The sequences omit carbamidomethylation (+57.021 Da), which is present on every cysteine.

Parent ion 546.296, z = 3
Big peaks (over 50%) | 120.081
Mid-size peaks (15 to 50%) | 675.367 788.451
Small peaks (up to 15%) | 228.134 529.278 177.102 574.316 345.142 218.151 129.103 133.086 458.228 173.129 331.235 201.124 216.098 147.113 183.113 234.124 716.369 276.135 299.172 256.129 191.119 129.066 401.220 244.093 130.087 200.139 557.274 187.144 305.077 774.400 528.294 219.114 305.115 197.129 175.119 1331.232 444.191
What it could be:
* LNAFAGFQITNELAK (0.99)
PTMs: none
Monoisotopic mass: 1635.8621 Da
Explained intensity: 72%
Cleavages seen: 8 of 14
From protein: Ornithine carbamoyltransferase, mitochondrial (SMACR_02389, A0A8S8ZQK0)
Protein positions: 290-304
Species: Sordaria macrospora
Neutral mass: 1635.866 Da
Residues the ladder does not order: L1-N2, F4-Q8, N11-E12
Fragment matches: 147.113 y1, 218.151 y2, 331.235 y3, 574.316 y5, 675.367 y6, 788.451 y7, 228.134 b2, 299.172 b3, 129.103 y1-18, 130.087 y1-17, 201.124 y2-17, 557.274 b6-17, 200.139 a2, 129.066 int AG, 191.119 int AF-28, 216.098 int TN, 219.114 int AF, 244.093 int NE, 276.135 int FQ, 345.142 int TNE, 458.228 int ITNE, 120.081 imm F

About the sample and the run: The biological source of the sample is Sordaria macrospora. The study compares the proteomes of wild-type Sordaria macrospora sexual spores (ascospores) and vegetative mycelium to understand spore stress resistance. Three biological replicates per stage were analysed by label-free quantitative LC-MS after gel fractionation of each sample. Digestion protease: trypsin. Peptides were fragmented with HCD and the spectra were recorded on Q Exactive HF.